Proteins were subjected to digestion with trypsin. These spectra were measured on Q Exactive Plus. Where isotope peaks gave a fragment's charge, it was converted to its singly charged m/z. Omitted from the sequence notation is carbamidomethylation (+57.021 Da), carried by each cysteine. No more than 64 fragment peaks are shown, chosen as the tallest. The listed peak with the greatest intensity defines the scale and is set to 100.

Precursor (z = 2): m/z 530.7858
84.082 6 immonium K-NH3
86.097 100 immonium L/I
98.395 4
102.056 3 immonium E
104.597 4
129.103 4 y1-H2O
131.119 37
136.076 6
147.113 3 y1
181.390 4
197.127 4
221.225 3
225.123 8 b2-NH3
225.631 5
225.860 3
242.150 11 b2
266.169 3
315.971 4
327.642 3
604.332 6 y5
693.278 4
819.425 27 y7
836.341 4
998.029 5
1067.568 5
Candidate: LQSQTENLK
Posterior probability: 30%
Alternatives: -